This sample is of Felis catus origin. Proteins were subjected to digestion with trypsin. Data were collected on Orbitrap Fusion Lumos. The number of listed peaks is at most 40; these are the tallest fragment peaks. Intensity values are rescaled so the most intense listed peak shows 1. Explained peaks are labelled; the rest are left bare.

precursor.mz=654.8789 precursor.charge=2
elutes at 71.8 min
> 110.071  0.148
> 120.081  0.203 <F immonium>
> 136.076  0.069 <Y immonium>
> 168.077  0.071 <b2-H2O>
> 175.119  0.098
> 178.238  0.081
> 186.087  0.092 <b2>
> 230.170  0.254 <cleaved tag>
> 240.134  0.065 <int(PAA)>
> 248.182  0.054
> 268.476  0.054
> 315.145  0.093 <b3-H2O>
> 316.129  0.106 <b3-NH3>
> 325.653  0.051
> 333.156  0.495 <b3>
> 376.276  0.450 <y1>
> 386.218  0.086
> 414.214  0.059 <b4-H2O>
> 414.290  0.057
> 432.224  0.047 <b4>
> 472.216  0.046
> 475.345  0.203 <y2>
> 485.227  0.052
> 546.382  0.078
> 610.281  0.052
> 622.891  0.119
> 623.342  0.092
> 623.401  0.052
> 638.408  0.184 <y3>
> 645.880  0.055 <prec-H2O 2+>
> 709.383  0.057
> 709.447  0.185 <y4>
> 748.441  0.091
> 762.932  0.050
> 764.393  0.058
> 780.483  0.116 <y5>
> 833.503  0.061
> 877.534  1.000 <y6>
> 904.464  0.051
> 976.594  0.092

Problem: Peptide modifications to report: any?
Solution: Yes. Mods: a TMT 6/10/11-plex tag on K10.

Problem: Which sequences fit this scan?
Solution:
#1 QGFVPAAYVK(+229.16) (high, 99%)

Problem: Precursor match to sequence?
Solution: m/z calculated: 654.8793. Resulting error: -0.6 ppm.

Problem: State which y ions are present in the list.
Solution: y1, y2, y3, y4, y5 and y6.